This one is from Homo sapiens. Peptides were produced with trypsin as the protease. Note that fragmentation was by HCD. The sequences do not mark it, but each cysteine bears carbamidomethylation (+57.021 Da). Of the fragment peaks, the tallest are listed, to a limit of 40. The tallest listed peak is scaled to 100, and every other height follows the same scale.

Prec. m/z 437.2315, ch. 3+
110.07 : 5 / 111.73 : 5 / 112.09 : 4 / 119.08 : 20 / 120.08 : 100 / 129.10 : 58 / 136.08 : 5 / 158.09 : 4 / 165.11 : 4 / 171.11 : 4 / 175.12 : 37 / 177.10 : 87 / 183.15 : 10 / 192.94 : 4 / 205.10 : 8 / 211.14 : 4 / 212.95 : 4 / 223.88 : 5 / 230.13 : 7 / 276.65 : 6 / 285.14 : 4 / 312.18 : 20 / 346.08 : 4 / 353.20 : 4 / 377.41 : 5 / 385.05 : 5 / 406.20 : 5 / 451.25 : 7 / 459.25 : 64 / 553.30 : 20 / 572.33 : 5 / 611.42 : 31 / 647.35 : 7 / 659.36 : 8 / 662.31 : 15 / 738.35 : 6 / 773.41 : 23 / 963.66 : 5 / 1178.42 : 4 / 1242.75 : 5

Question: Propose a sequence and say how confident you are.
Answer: GFGFKNSIFHR (confidence 0.99)

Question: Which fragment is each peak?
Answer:
immonium H 110.07
immonium R-NH3 112.09
immonium F 120.08
y1-NH3 158.09
y1 175.12
a2 177.10
b2 205.10
y3 2+ 230.13
internal FH 285.14
y2 312.18
y7 2+ 451.25
y3 459.25
y9 2+ 553.30
y4 572.33
y5 659.36
b7 738.35
y6 773.41

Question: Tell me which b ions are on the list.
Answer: b2 and b7.